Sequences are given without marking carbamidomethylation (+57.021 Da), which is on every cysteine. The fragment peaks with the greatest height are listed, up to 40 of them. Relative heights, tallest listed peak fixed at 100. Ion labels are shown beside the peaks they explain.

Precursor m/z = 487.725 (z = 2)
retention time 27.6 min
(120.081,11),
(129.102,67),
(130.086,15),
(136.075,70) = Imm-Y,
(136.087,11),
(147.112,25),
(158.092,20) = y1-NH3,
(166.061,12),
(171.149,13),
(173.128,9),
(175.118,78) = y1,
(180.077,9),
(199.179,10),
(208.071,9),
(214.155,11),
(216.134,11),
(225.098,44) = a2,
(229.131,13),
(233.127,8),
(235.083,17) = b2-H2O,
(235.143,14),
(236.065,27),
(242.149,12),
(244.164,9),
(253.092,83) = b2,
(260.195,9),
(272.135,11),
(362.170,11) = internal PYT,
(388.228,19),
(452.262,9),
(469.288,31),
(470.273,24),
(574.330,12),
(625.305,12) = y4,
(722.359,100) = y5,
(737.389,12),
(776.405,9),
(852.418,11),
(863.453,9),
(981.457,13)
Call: DHPYTWR
Reliability: 90%
Elemental formula: C45H59N13O12
Calculated mass: 973.4406 Da
Protein match: Protein phosphatase methylesterase 1 (Ppme1, Q8BVQ5)
Taxon: Mus musculus
Observed mass: 973.435 Da

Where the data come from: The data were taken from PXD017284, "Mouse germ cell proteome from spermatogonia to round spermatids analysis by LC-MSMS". The sample under study is from Mus musculus. Cleavage enzyme: trypsin. Setup: Q Exactive HF, HCD.